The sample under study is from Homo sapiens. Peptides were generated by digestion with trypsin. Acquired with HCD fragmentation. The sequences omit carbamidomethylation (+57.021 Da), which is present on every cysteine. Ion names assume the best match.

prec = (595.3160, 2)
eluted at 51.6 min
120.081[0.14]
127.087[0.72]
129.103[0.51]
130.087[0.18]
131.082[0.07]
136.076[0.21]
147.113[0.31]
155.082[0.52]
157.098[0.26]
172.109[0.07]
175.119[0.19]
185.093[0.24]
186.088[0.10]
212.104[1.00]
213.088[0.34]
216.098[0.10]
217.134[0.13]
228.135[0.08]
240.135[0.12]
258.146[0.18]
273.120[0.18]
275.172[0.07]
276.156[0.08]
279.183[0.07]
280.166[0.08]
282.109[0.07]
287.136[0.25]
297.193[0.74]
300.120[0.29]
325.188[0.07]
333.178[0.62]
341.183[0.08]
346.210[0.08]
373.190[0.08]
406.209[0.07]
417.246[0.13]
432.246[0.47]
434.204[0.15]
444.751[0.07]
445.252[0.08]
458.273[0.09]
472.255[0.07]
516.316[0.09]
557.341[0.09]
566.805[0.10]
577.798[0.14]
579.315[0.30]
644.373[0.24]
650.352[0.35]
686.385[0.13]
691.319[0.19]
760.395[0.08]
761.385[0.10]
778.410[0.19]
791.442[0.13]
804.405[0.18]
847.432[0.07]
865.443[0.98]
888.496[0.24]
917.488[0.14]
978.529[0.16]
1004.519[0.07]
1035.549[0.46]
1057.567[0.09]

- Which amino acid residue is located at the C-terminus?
  Lysine, symbol K.

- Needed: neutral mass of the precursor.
  Evaluating 2 × (m/z − 1.00728) gives 1188.617 Da.

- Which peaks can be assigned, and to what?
  y1 = 147.113 | y2 = 276.156 | y3 = 333.178 | y4 = 432.246 | y5 = 579.315 | y6 = 650.352 | y7 = 778.410 | y8 = 865.443 | y9 = 978.529 | y10 = 1035.549 | y11++ = 566.805 | b2 = 155.082 | b3 = 212.104 | b4 = 325.188 | y1-H2O = 129.103 | y1-NH3 = 130.087 | y2-H2O = 258.146 | y7-NH3 = 761.385 | y8-H2O = 847.432 | a2 = 127.087 | a4 = 297.193 | internal VG = 157.098 | internal SQ = 216.098 | internal SQA = 287.136 | internal SQAF = 434.204 | Imm-F = 120.081

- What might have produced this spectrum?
  #1 GPGLSQAFVGQ[Deamidated]K	confident, 99%

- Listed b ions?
  b2, b3 and b4.

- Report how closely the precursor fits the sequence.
  The calculated m/z equals 595.3142; accordingly, the error equals +3.0 ppm.

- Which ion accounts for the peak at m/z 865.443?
  The peak at m/z 865.443 belongs to y8, i.e. the last 8 residues (SQAFVGQK), charge 1+.

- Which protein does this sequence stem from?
  Filamin-C (FLNC, Q14315), residues 2642 to 2653.